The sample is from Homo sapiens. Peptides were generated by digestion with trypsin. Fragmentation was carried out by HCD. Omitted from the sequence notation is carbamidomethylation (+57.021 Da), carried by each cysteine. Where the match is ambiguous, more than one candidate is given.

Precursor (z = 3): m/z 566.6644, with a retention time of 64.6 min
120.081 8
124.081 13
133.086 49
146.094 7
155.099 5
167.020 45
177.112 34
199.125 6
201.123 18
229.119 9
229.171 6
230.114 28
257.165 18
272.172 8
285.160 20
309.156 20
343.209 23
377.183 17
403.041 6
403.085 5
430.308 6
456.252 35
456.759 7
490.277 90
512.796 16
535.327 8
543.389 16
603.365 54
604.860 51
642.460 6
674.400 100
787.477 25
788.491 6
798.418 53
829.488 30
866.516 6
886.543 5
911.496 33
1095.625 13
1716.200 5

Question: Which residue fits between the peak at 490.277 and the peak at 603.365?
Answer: A difference of 113.088 is observed; it matches leucine or isoleucine (L/I), residue mass 113.084.

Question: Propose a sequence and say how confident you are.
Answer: TQFLPPNLLALFAPR (0.99)

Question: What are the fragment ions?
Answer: y2 (272.172), y3 (343.209), y4 (490.277), y5 (603.365), y6 (674.400), y7 (787.477), y11 2+ (604.860), b2 (230.114), b3 (377.183), b7 (798.418), b8 (911.496), b10 (1095.625), int. PPN (309.156), int. PPNLL (535.327), immonium F (120.081)

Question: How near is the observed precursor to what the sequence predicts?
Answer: m/z (calc) = 566.6628; error = +2.9 ppm.

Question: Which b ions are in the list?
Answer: b2, b3, b7, b8 and b10.

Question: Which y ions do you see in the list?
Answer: y2, y3, y4, y5, y6, y7 and y11.

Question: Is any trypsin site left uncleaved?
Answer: Count: 0.